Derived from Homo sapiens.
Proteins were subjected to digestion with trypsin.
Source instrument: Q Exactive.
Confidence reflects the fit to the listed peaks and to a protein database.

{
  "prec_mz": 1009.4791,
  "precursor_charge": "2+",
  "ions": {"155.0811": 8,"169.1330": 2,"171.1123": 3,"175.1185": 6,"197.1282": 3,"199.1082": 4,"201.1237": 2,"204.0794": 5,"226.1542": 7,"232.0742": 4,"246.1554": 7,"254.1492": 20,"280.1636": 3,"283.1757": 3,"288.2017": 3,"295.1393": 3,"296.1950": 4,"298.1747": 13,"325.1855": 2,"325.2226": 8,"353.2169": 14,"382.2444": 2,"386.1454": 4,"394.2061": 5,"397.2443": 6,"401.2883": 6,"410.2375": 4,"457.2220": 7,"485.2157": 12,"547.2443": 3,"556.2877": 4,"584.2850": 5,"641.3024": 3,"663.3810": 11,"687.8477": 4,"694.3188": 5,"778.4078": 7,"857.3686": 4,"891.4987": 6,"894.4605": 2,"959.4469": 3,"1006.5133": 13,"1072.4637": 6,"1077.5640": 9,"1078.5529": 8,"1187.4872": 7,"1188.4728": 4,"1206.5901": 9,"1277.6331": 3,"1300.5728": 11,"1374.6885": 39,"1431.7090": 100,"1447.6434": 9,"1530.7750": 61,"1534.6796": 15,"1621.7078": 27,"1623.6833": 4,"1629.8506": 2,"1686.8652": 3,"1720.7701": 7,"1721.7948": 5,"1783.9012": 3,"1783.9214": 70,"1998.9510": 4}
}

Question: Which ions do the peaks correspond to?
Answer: 1621.7078 is y14, 1534.6796 is y13, 298.1747 is b3, 1300.5728 is y11, 1447.6434 is y12, 1187.4872 is y10, 246.1554 is y2, 1720.7701 is y15, 397.2443 is b4, 1072.4637 is y9, 175.1185 is y1, 694.3188 is y6, 199.1082 is b2, 296.1950 is internal PVV, 857.3686 is y7, 280.1636 is b3-H2O, 547.2443 is y5, 171.1123 is a2

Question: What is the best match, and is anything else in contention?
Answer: {"TPVVSSFLDNTYFGEDAR": "99%"}

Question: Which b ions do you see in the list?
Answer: b2, b3 and b4.

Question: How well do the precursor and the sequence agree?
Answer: m/z (calc) = 1009.4787; error = +0.4 ppm.

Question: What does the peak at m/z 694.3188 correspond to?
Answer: The peak at m/z 694.3188 belongs to y6, i.e. the last 6 residues (FGEDAR), charge 1+.

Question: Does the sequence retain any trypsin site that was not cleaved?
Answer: No missed sites.